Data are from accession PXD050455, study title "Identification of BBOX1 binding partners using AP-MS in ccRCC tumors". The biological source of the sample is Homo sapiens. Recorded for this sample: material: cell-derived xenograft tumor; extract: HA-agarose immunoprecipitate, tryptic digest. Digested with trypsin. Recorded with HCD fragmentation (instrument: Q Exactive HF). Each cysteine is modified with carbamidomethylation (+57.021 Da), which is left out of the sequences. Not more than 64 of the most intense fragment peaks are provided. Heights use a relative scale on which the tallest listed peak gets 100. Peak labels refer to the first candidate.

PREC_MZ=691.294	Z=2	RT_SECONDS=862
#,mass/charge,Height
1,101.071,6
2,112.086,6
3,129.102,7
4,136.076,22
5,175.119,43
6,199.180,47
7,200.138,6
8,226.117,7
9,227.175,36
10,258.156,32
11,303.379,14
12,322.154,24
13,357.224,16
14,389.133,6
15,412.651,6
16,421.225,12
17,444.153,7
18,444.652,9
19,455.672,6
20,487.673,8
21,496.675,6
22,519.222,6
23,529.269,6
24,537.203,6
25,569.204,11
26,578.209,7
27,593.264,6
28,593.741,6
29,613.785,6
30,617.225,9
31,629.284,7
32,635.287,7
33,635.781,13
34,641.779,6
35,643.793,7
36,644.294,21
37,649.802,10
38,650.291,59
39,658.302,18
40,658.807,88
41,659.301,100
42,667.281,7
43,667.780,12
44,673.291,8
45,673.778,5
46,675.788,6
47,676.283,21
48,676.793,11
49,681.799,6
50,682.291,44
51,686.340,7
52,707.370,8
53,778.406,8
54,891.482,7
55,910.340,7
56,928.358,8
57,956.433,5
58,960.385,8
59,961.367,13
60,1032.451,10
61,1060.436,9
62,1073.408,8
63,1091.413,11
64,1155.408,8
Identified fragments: 175.119: y1 +R, 322.154: y2 +M[Oxidation], 421.225: y3 +V, 617.225: y5 +GD[Cation:Al], 389.133: y6 2+ +C, 496.675: y8 2+ +SQ, 1155.408: y9 +Y, 578.209: y9 2+, 227.175: b2 +IL, 961.367: b8, 1060.436: b9 +V, 258.156: y2-CH4SO, 357.224: y3-CH4SO, 444.153: y7-H2O 2+, 444.652: y7-NH3 2+, 487.673: y8-H2O 2+, 1091.413: y9-CH4SO, 569.204: y9-H2O 2+, 199.180: a2, 682.291: precursor-H2O 2+, 101.071: immonium Q, 112.086: immonium R-NH3, 136.076: immonium Y
Match: ILYSQCGDVM[Oxidation]R and an aluminium ion in place of three protons (+23.958 Da), position not fixed by the fragments (confidence 90%)